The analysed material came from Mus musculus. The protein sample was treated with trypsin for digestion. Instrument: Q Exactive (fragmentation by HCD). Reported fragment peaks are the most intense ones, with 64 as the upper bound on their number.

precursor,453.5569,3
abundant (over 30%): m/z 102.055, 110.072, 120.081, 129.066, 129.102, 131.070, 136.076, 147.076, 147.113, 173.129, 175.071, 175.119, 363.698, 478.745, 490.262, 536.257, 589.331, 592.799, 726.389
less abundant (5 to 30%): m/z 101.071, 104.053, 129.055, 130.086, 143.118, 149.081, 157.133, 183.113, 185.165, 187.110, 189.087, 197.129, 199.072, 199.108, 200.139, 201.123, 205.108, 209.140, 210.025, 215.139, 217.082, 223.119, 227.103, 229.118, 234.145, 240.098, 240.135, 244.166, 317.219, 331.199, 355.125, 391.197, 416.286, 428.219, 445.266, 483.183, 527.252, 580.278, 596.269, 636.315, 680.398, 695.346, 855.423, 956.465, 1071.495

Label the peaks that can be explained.
102.055 (E immonium); 110.072 (H immonium); 147.076 (a2); 173.129 (int(SI-CO)); 175.071 (b2); 175.119 (y1); 183.113 (int(SI-H2O)); 187.110 (int(VS)); 189.087 (int(DT-CO)); 199.072 (int(DT-H2O)); 201.123 (int(SI)); 217.082 (int(DT)); 229.118 (int(ID)); 363.698 (y6²⁺); 391.197 (y3); 428.219 (y7²⁺); 478.745 (y8²⁺); 483.183 (int(DTEH)); 490.262 (y4); 527.252 (y9-H2O²⁺); 536.257 (y9²⁺); 589.331 (y5); 592.799 (y10²⁺); 636.315 (y11²⁺); 726.389 (y6); 855.423 (y7)

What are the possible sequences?
SSIDTEHVVSER
Posterior probability: 99%
Other candidates: -

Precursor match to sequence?
The m/z should be 453.5564 in theory, so the error is +1.1 ppm.